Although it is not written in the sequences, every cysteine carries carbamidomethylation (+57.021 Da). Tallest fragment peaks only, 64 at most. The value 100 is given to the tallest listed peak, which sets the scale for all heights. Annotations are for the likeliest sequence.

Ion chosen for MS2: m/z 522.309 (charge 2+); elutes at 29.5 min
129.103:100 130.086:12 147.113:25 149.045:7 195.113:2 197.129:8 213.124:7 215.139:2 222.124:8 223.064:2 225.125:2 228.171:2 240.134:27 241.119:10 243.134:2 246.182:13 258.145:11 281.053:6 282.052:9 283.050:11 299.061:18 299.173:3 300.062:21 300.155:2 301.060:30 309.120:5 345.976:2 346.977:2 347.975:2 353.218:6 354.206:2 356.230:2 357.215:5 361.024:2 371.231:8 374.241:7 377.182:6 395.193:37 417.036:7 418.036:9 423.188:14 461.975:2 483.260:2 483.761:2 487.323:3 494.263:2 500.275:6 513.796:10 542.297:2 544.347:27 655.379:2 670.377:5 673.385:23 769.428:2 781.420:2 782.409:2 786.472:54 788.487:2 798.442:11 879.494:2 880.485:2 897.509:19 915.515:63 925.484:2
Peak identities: 129.103: y(1)-H2O, 130.086: y(1)-NH3, 147.113: y(1), 215.139: int. EL-CO, 225.125: int. EL-H2O, 228.171: y(2)-H2O, 240.134: b(2)-H2O, 241.119: b(2)-NH3, 243.134: int. EL, 246.182: y(2), 258.145: b(2), 299.173: int. GLQ, 300.155: int. LEG, 353.218: b(3)-H2O, 354.206: b(3)-NH3, 356.230: y(3)-H2O, 357.215: y(3)-NH3, 371.231: b(3), 374.241: y(3), 487.323: y(4), 500.275: b(4), 513.796: parent-NH3(2+), 544.347: y(5), 655.379: y(6)-H2O, 670.377: b(6), 673.385: y(6), 781.420: b(7)-NH3, 786.472: y(7), 798.442: b(7), 879.494: b(8)-H2O, 880.485: b(8)-NH3, 897.509: b(8), 915.515: y(8)
Match: KELEGLQVK, 0.99
Chemical formula: C46H82N12O15
Explained intensity: 67%
Protein match: Alpha-taxilin (TXLNA, P40222)
Location: 455-463
Neutral mass: 1042.603 Da
Order taken from the database: none

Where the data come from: This one is from Homo sapiens. Fragmentation method: HCD.